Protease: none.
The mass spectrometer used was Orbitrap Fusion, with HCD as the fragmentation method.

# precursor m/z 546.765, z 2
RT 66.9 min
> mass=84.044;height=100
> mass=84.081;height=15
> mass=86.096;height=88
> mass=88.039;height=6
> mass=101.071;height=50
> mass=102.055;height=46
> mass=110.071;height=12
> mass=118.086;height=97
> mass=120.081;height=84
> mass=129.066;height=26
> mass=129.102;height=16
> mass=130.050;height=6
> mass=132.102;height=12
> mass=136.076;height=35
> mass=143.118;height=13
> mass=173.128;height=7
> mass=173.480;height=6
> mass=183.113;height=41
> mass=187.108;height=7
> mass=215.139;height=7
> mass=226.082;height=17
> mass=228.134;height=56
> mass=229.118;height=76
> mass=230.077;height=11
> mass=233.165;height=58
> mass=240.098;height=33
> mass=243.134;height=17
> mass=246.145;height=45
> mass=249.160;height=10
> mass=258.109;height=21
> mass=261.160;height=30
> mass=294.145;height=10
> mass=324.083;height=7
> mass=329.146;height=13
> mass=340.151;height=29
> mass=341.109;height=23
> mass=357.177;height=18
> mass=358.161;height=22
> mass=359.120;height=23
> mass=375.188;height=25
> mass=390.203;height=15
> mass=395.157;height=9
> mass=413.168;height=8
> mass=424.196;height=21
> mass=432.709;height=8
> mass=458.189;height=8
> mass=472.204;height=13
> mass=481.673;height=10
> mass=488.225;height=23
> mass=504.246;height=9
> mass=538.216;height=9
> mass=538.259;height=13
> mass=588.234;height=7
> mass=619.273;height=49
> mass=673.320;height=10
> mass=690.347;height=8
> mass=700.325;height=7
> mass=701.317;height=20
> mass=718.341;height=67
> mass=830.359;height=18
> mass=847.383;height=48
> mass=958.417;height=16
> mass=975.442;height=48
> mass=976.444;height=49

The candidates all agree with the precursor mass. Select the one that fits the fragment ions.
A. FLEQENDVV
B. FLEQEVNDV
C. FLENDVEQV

Selected: C, FLENDVEQV.

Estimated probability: 99%
Assignments:
- imm(E-H2O), 84.044
- imm(L/I), 86.096
- imm(D), 88.039
- imm(Q), 101.071
- imm(E), 102.055
- y1, 118.086
- imm(F), 120.081
- int LE-CO, 215.139
- y2-H2O, 228.134
- y2-NH3, 229.118
- int ND, 230.077
- a2, 233.165
- int EQ-H2O, 240.098
- int LE, 243.134
- y2, 246.145
- int EQ, 258.109
- b2, 261.160
- int NDV, 329.146
- int END-H2O, 341.109
- y3-H2O, 357.177
- y3-NH3, 358.161
- int END, 359.120
- y3, 375.188
- b3, 390.203
- int ENDV, 458.189
- int LEND, 472.204
- b4, 504.246
- b5, 619.273
- a6, 690.347
- b6-H2O, 700.325
- b6-NH3, 701.317
- b6, 718.341
- b7-NH3, 830.359
- b7, 847.383
- b8-NH3, 958.417
- b8, 975.442
- b8 M+1, 976.444